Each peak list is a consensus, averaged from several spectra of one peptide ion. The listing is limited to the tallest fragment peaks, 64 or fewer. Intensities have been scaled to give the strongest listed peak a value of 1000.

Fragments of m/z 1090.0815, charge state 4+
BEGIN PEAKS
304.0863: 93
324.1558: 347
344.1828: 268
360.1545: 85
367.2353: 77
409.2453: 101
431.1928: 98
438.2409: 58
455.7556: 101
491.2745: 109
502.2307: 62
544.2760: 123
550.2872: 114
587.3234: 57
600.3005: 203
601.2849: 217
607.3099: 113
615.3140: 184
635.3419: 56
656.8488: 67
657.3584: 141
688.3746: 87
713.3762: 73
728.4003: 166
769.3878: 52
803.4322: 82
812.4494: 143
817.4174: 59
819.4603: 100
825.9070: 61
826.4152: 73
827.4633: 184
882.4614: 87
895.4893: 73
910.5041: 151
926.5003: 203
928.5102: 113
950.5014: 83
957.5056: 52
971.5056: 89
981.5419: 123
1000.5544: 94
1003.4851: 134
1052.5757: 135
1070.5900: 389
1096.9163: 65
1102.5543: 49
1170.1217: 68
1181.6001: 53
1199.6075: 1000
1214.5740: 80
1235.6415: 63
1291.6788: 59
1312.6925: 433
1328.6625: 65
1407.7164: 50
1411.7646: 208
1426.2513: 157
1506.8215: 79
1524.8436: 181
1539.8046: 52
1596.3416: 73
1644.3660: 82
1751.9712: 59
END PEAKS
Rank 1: APFDAIIVTAAPPEIPTALMTQLDEGGILVLPVGEEHQYLK (highly likely)
Calculated monoisotopic mass: 4356.2967 Da; Share of listed intensity explained: 63%; Backbone bonds with an ion: 19 of 40; Protein: Protein-L-isoaspartate O-methyltransferase (pcm, P0A7A5); Taxon: Escherichia coli; Residues the ladder does not order: A1-D4, P12-I15, P16-A18, L19-E25, G34-E35, H37-K41
Fragment matches:
int(PPE)	324.1558
int(PFD)	360.1545
int(LPVG)	367.2353
b4	431.1928
b5	502.2307
int(PFDAI)	544.2760
a6	587.3234
b6	615.3140
int(PPEIPT)	635.3419
y11^2	656.8488
int(PFDAII)	657.3584
y5	688.3746
b7	728.4003
y6	817.4174
y14^2	819.4603
b8	827.4633
b9-H2O	910.5041
b9	928.5102
b10-H2O	981.5419
y8	1003.4851
b11-H2O	1052.5757
b11	1070.5900
y9	1102.5543
y10-H2O	1181.6001
y10	1199.6075
y23^2	1291.6788
y11	1312.6925
y12	1411.7646
y26^2	1426.2513
b15	1506.8215
y13	1524.8436
y30^2	1644.3660
y16	1751.9712

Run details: The sample was taken from Escherichia coli. Fragmentation mode: HCD.